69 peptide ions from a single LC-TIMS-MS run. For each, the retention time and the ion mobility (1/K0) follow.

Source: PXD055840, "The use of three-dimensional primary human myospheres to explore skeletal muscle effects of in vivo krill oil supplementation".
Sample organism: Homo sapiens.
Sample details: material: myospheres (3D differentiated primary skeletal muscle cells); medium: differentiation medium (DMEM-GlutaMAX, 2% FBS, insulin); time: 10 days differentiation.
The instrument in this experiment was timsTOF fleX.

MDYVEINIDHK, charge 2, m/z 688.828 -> 1/K0 0.940, RT 23.4 min
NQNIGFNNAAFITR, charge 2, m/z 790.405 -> 1/K0 1.005, RT 28.8 min
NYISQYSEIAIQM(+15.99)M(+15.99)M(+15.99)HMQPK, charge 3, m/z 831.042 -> 1/K0 1.037, RT 33.5 min
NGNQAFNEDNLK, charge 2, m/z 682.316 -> 1/K0 0.923, RT 14.9 min
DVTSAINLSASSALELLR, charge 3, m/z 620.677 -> 1/K0 0.919, RT 32.7 min
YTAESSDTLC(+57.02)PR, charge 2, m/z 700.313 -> 1/K0 0.946, RT 13.6 min
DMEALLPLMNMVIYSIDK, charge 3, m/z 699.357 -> 1/K0 0.931, RT 42.2 min
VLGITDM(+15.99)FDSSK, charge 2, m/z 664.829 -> 1/K0 0.960, RT 27.1 min
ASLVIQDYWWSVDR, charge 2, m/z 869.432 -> 1/K0 1.052, RT 38.5 min
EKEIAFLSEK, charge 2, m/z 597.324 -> 1/K0 0.883, RT 20.4 min
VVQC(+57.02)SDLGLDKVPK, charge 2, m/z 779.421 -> 1/K0 1.027, RT 20.4 min
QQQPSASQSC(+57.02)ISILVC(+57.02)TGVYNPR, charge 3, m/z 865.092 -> 1/K0 1.067, RT 33.4 min
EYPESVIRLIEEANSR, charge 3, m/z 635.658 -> 1/K0 0.865, RT 35.2 min
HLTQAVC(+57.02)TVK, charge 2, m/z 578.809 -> 1/K0 0.866, RT 8.7 min
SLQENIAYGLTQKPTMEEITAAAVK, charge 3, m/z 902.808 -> 1/K0 0.997, RT 33.9 min
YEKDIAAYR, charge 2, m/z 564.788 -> 1/K0 0.859, RT 11.6 min
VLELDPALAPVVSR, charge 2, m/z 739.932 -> 1/K0 0.985, RT 34.2 min
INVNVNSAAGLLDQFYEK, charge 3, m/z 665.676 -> 1/K0 0.921, RT 39.0 min
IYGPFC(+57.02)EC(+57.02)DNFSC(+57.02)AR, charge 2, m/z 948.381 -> 1/K0 1.086, RT 28.7 min
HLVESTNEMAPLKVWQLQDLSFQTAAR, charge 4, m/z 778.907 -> 1/K0 0.962, RT 35.5 min
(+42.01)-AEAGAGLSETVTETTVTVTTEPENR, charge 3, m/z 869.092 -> 1/K0 1.090, RT 35.0 min
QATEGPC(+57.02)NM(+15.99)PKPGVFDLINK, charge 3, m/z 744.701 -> 1/K0 0.873, RT 27.5 min
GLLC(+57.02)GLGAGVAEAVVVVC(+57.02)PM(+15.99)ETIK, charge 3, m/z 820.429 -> 1/K0 1.079, RT 41.1 min
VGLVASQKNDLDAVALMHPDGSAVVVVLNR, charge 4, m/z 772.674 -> 1/K0 1.015, RT 34.6 min
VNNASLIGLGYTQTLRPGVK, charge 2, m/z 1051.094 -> 1/K0 1.260, RT 29.5 min
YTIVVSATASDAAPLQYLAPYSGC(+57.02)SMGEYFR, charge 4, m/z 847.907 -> 1/K0 1.045, RT 41.6 min
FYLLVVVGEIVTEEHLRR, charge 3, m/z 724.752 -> 1/K0 0.946, RT 42.0 min
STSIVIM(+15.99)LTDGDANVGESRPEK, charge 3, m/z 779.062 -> 1/K0 0.975, RT 33.7 min
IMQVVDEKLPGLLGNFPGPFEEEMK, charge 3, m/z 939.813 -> 1/K0 0.982, RT 41.0 min
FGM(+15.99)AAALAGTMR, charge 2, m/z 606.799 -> 1/K0 0.890, RT 22.0 min
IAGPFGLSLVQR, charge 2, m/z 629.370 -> 1/K0 0.901, RT 34.8 min
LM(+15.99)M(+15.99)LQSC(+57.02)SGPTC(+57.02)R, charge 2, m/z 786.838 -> 1/K0 0.976, RT 12.6 min
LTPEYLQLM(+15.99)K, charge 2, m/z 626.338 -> 1/K0 0.906, RT 25.5 min
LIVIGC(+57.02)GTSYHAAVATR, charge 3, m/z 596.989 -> 1/K0 0.861, RT 23.4 min
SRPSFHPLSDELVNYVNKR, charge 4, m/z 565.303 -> 1/K0 0.861, RT 26.8 min
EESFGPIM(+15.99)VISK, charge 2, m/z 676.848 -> 1/K0 0.928, RT 29.7 min
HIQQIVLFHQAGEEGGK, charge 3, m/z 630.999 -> 1/K0 0.859, RT 20.7 min
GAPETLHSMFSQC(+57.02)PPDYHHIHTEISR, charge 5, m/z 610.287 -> 1/K0 0.863, RT 24.3 min
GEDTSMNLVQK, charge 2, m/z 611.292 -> 1/K0 0.876, RT 15.6 min
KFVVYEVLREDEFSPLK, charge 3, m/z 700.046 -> 1/K0 0.867, RT 33.4 min
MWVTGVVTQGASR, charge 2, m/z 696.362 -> 1/K0 0.941, RT 27.1 min
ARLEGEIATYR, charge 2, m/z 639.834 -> 1/K0 0.911, RT 20.6 min
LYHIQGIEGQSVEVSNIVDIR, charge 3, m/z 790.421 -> 1/K0 0.950, RT 33.0 min
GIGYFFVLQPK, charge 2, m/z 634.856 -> 1/K0 0.938, RT 37.8 min
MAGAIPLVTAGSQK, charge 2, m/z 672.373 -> 1/K0 0.950, RT 25.8 min
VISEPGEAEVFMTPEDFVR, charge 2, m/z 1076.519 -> 1/K0 1.168, RT 37.2 min
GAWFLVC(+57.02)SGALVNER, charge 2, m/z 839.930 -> 1/K0 1.050, RT 36.8 min
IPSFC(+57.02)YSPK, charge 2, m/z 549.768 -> 1/K0 0.867, RT 23.4 min
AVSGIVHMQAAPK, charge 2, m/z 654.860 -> 1/K0 0.936, RT 15.5 min
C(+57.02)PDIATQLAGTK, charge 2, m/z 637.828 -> 1/K0 0.891, RT 21.4 min
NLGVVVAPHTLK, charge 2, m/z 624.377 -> 1/K0 0.947, RT 20.4 min
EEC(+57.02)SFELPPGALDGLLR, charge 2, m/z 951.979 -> 1/K0 1.109, RT 40.0 min
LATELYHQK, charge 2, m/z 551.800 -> 1/K0 0.866, RT 11.7 min
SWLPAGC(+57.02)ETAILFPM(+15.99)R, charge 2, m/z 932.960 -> 1/K0 1.093, RT 37.4 min
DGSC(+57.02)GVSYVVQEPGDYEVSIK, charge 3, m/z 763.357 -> 1/K0 0.947, RT 30.5 min
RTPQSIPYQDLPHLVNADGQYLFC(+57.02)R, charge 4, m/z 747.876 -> 1/K0 0.962, RT 33.9 min
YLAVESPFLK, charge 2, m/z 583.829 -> 1/K0 0.892, RT 32.2 min
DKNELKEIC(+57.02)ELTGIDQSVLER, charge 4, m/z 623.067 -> 1/K0 0.873, RT 34.2 min
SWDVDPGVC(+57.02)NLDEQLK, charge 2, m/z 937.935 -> 1/K0 1.085, RT 31.7 min
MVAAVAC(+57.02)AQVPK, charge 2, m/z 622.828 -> 1/K0 0.967, RT 19.3 min
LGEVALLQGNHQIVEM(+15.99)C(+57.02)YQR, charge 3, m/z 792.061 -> 1/K0 0.987, RT 27.5 min
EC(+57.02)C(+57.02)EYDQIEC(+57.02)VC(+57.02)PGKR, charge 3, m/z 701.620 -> 1/K0 0.884, RT 18.6 min
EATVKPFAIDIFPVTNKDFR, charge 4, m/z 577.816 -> 1/K0 0.894, RT 34.7 min
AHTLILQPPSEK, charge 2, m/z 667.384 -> 1/K0 0.926, RT 18.7 min
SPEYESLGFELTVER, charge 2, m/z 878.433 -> 1/K0 1.060, RT 34.1 min
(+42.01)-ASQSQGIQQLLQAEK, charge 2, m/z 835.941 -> 1/K0 1.105, RT 34.4 min
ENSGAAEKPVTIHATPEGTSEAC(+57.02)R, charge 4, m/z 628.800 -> 1/K0 0.884, RT 11.7 min
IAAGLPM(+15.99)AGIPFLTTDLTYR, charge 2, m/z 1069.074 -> 1/K0 1.219, RT 41.5 min
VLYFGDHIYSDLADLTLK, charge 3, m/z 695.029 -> 1/K0 0.917, RT 39.3 min